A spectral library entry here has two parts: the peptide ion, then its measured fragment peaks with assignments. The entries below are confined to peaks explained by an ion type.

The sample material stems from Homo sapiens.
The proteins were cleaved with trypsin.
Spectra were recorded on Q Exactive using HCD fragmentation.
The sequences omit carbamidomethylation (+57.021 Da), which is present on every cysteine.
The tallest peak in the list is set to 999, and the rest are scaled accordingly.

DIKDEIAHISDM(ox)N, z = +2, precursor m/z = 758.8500
    x=110.07 y=586 ion=immonium H
    x=133.06 y=175 ion=y_1
    x=201.12 y=999 ion=a_2
    x=216.10 y=285 ion=y_2-64
    x=229.12 y=146 ion=b_2
    x=263.07 y=160 ion=y_2-17
    x=280.10 y=268 ion=y_2
    x=472.24 y=118 ion=b_4
    x=732.30 y=129 ion=y_6
    x=803.33 y=129 ion=y_7
    x=922.46 y=178 ion=b_8
    x=1017.52 y=114 ion=b_9-18
    x=1096.48 y=142 ion=y_10-64
P(correct): 99%

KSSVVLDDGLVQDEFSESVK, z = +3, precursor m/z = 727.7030
    x=242.15 y=312 ion=b_5-18^2
    x=275.17 y=251 ion=a_3
    x=333.21 y=342 ion=y_3
    x=462.25 y=225 ion=y_4
    x=483.29 y=210 ion=b_5-18
    x=501.30 y=234 ion=b_5
    x=525.74 y=239 ion=y_9-18^2
    x=549.29 y=481 ion=y_5
    x=614.39 y=239 ion=b_6
    x=696.36 y=438 ion=y_6
    x=734.38 y=213 ion=b_14-18^2
    x=825.40 y=376 ion=y_7
    x=826.42 y=239 ion=b_8-18
    x=901.46 y=760 ion=b_9
    x=940.42 y=768 ion=y_8
    x=986.55 y=247 ion=a_10
    x=996.53 y=221 ion=b_10-18
    x=1014.54 y=999 ion=b_10
    x=1050.46 y=259 ion=y_9-18
    x=1051.46 y=522 ion=y_9-17
    x=1068.48 y=658 ion=y_9
    x=1113.62 y=178 ion=b_11
    x=1167.54 y=279 ion=y_10
P(correct): 99%

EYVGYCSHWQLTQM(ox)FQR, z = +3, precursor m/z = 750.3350
    x=159.09 y=87 ion=immonium W
    x=175.12 y=235 ion=y_1
    x=225.10 y=107 ion=SH internal
    x=265.12 y=999 ion=a_2
    x=275.10 y=121 ion=b_2-18
    x=293.11 y=290 ion=b_2
    x=303.18 y=68 ion=y_2
    x=374.17 y=133 ion=b_3-18
    x=385.13 y=68 ion=CSH internal
    x=431.19 y=79 ion=b_4-18
    x=450.25 y=71 ion=y_3
    x=533.28 y=116 ion=y_4-64
    x=597.28 y=79 ion=y_4
    x=661.34 y=109 ion=y_5-64
    x=725.33 y=103 ion=y_5
    x=762.39 y=228 ion=y_6-64
    x=826.39 y=121 ion=y_6
    x=875.47 y=213 ion=y_7-64
    x=897.41 y=105 ion=y_14-64^2
    x=929.41 y=53 ion=y_14^2
    x=929.91 y=84 ion=y_14^2 13C
    x=939.47 y=132 ion=y_7
    x=1003.53 y=293 ion=y_8-64
    x=1067.53 y=148 ion=y_8
    x=1189.61 y=336 ion=y_9-64
    x=1253.61 y=145 ion=y_9
    x=1326.67 y=51 ion=y_10-64
    x=1413.70 y=54 ion=y_11-64
P(correct): 99%